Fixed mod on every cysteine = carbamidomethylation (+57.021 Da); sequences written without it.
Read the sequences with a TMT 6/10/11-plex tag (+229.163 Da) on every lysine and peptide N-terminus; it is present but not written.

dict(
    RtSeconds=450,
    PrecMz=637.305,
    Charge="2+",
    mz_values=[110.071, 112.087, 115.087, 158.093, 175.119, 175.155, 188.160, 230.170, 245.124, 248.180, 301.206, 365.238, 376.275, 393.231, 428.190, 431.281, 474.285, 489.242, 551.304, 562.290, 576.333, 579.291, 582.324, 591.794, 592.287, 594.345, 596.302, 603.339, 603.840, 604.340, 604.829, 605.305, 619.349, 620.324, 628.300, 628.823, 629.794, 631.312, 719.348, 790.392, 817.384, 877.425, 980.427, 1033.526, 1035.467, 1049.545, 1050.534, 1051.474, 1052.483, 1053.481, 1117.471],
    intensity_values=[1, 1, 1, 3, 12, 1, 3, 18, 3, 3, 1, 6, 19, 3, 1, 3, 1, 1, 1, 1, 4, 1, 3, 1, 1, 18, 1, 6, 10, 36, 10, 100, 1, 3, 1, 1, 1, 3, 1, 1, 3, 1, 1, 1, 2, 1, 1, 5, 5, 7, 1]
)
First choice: YGEGM(ox)ASASR (probable)
Modifications: oxidation on M5; Calculated mass: 1272.5971 Da; Matched intensity: 50%; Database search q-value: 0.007; Order not fixed by the main ion series: G2-E3, G4-S9
Annotation: 605.305 is parent-CH4SO 2+, 230.170 is intact tag, 175.119 is y1, 365.238 is a1, 817.384 is y9-CH4SO, 245.124 is y2-NH3, 158.093 is y1-NH3, 393.231 is b1, 631.312 is y7-CH4SO, 790.392 is b6-CH4SO, 579.291 is b3, 112.087 is Imm-R-NH3, 877.425 is b7-CH4SO, 551.304 is a3, 628.300 is parent-H2O 2+

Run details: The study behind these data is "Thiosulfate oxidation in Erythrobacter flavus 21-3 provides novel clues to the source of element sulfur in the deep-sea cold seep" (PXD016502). Sampled organism(s): Qipengyuania flava. Cells lysed in 8 M urea with sonication, reduced, alkylated and digested with trypsin; TMT labelled; high-pH reversed-phase fractionation into 18 fractions; nanoLC-MS/MS on a Q Exactive Plus with an EASY-nLC 1000. Recorded for this sample: strain: 21-3; genome: CP032228; material: cells; genotype: wild type; medium: 2216E marine broth in artificial seawater. Digestion: trypsin. The fragmentation method was HCD, and the measurements were made on Q Exactive Plus.